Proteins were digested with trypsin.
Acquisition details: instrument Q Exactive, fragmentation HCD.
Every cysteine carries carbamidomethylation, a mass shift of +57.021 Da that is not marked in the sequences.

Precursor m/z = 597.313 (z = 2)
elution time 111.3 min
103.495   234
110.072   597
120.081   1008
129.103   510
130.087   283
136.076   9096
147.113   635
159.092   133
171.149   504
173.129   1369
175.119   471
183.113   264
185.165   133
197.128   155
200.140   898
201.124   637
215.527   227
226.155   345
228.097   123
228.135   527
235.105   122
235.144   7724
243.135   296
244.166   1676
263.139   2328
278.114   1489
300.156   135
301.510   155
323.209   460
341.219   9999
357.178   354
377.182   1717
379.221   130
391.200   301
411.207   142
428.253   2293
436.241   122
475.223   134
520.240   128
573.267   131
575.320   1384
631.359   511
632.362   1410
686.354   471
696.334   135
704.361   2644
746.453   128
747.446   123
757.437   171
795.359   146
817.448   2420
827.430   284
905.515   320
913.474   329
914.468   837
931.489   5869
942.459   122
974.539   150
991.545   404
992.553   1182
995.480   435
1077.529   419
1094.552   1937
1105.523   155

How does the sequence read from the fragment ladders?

Taking the precursor at m/z 597.313 with its charge of 2+, we get a neutral mass of 1192.611 Da.

The y ions, taken from the C-terminus, build up from water plus a proton (19.018):
y1 147.113: +128.095 = K
y2 244.166: +97.053 = P
y3 341.219: +97.053 = P
y4 428.253: +87.034 = S
y5 575.320: +147.067 = F
y6 704.361: +129.041 = E
y7 817.448: +113.087 = L/I
y8 931.489: +114.041 = N
y9 1094.552: +163.063 = Y
MH+ - last y ion: 99.07 = V

b-ion series, N-terminus onward, starting at 1.007 (a proton):
b2 263.139: +262.132 = possibly V + Y (order not shown)
b3 377.182: +114.043 = N

The spectrum is assigned to VYNLEFSPPK, calculated mass 1192.613 Da. The masses do not tell L from I, so that choice is not read from the ladders.

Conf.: near certain, 99%
Fragment ions: 147.113 (y1), 244.166 (y2), 341.219 (y3), 428.253 (y4), 575.320 (y5), 704.361 (y6), 817.448 (y7), 931.489 (y8), 1094.552 (y9), 263.139 (b2), 377.182 (b3), 129.103 (y1-H2O), 130.087 (y1-NH3), 226.155 (y2-H2O), 323.209 (y3-H2O), 686.354 (y6-H2O), 913.474 (y8-H2O), 914.468 (y8-NH3), 1077.529 (y9-NH3), 235.144 (a2), 200.140 (NL-CO internal), 228.135 (NL internal), 243.135 (LE internal), 278.114 (YN internal), 357.178 (NLE internal), 391.200 (YNL internal), 520.240 (YNLE internal), 120.081 (Imm-F), 136.076 (Imm-Y)